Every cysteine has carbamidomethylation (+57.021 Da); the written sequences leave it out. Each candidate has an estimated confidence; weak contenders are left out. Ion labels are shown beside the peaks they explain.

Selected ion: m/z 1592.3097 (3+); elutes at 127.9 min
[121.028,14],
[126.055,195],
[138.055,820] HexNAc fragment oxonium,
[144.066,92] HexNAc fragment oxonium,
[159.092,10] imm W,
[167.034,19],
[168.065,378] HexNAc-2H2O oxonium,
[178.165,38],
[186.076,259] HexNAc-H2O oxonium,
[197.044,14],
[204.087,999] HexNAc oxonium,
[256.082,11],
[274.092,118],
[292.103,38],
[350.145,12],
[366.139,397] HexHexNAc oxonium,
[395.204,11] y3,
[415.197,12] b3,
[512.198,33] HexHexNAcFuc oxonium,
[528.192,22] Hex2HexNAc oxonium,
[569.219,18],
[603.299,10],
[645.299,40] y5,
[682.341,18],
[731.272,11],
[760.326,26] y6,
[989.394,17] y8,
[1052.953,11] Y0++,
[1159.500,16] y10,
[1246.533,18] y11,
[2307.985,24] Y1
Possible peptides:
1) LDWLGNCSGLNDDSYGYR plus an N-glycan near 2670 Da; its composition is open (0.90)
Precursor neutral mass: 4773.907 Da

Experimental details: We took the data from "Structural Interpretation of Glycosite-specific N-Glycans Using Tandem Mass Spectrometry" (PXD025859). Enzymatic digestion was performed using trypsin. For these measurements the instrument was Orbitrap Fusion Lumos and fragmentation was done by HCD.